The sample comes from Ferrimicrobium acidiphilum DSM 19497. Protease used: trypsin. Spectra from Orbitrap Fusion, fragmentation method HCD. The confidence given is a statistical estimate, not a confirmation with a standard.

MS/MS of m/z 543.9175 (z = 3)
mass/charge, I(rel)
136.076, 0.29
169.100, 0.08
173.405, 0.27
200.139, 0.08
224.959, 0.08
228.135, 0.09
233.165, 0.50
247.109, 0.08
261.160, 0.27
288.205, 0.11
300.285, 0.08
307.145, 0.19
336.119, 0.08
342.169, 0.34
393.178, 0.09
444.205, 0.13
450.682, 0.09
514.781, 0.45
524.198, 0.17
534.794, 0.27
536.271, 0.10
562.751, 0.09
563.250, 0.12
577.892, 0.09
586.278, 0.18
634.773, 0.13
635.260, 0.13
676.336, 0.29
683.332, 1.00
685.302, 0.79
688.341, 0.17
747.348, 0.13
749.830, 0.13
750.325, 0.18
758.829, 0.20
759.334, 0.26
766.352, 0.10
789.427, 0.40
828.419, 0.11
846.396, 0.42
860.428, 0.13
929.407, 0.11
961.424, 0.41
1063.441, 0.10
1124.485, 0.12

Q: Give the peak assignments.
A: 683.332 is y6 | 685.302 is y12^2 | 233.165 is a2 | 846.396 is y7 | 961.424 is y8 | 342.169 is y6^2 | 136.076 is imm. Y | 261.160 is b2 | 759.334 is y13^2+i | 758.829 is y13^2 | 307.145 is y2 | 750.325 is y13-NH3^2 | 586.278 is y5 | 749.830 is y13-H2O^2 | 634.773 is y11^2 | 444.205 is y3 | 563.250 is y9^2+i | 1124.485 is y9 | 929.407 is b8-H2O | 766.352 is b7-H2O | 562.751 is y9^2 | 393.178 is int(FTGS)

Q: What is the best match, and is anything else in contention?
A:
1. IFTGSYDYPAAHC[+57.0215]K - high, 99%

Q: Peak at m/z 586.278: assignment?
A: The peak at m/z 586.278 is assigned to y5, which represents the last 5 residues (AAHCK), charge 1+.

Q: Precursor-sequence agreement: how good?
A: A theoretical m/z of 543.9171 puts the error at +0.8 ppm.

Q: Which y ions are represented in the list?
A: y2, y3, y5, y6, y7, y8, y9, y11, y12 and y13.

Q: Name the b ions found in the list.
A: b2.